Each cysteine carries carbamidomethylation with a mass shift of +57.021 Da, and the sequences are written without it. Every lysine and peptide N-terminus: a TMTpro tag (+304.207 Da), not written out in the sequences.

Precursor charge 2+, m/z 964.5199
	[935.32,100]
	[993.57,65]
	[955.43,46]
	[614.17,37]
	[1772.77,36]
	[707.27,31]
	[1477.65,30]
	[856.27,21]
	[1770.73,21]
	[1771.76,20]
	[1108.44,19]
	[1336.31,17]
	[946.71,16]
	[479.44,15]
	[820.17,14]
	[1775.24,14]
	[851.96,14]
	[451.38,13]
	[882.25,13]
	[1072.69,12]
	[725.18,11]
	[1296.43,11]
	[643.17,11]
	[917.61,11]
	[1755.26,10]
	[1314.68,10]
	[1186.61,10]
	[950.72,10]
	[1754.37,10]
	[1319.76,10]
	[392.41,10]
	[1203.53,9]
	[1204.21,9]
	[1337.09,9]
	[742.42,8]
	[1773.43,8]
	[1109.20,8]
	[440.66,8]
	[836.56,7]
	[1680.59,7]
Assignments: 451.38 is y1; 614.17 is y2; 742.42 is y3; 856.27 is y4; 993.57 is y5; 1108.44 is y6; 1336.31 is y8; 392.41 is b1; 479.44 is b2; 707.27 is b4; 820.17 is b5; 935.32 is b6; 1072.69 is b7; 1186.61 is b8; 1314.68 is b9; 1477.65 is b10; 1203.53 is y7-H2O; 1296.43 is b9-H2O; 725.18 is y9++ or y3-NH3; 955.43 is p-H2O++
Sequences that fit:
  SSLDIDHNQYK - secure, 99%
Modifications: only the fixed ones; Calculated monoisotopic mass: 1927.0296 Da; Mass error: -2.3 ppm; Explained intensity: 66%; Backbone bonds with an ion: 10 of 10; Observed mass: 1927.025 Da; Residues the ladder does not order: none

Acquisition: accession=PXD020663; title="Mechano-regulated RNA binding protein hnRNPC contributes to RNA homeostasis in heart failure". In terms of species, the sample is from Homo sapiens. The proteins were cleaved with trypsin. The peptide ions were fragmented by CID; the mass spectrometer was Orbitrap Fusion Lumos. Expect fragment mass errors of up to 0.5 m/z.